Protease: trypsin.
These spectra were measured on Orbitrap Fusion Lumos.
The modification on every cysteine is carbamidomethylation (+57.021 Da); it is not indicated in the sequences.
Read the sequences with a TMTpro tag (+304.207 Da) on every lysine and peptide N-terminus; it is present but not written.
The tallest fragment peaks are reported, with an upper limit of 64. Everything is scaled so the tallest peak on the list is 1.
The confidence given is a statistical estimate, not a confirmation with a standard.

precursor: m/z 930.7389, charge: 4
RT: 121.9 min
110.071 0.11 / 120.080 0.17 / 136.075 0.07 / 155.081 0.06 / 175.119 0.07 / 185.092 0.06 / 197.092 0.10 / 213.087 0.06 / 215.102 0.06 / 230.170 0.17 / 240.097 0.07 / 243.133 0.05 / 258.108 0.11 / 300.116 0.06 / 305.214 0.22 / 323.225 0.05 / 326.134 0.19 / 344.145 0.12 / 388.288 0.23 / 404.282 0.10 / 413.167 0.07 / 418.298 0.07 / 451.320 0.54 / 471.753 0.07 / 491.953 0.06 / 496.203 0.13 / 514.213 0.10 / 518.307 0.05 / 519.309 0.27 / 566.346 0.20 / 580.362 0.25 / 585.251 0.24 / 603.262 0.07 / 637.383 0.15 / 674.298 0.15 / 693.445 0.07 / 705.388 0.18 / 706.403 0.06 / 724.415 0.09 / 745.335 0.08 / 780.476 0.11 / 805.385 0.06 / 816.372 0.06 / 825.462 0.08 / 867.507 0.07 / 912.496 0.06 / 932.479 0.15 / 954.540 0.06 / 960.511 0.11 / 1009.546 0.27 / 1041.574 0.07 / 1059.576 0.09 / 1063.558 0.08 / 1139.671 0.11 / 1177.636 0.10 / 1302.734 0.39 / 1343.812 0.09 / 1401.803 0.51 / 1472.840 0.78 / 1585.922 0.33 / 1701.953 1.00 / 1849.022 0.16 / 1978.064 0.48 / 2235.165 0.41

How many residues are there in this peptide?
Residues: 25.

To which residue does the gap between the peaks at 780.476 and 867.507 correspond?
A residue mass of 87.032, that of serine (S), matches the observed gap of 87.031.

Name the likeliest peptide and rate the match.
EKLCYVALDFEQEMATAASSSSLEK
Conf.: secure
Alternative assignments: -

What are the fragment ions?
m/z 1472.84: b7
m/z 451.32: y1
m/z 1401.80: b6
m/z 1302.73: b5
m/z 1585.92: b8
m/z 580.36: y2
m/z 305.21: whole tag
m/z 120.08: F immonium
m/z 1139.67: b4
m/z 780.48: y4
m/z 867.51: y5
m/z 1041.57: y7
m/z 693.45: y3
m/z 136.08: Y immonium
m/z 954.54: y6

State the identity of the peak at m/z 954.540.
At m/z 954.540: y6, corresponding to the last 6 residues (SSSLEK), charge 1+.

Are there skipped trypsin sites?
Yes, 1; the enzyme did not cut after K2.

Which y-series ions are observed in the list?
y1, y2, y3, y4, y5, y6 and y7.

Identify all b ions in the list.
b4, b5, b6, b7 and b8.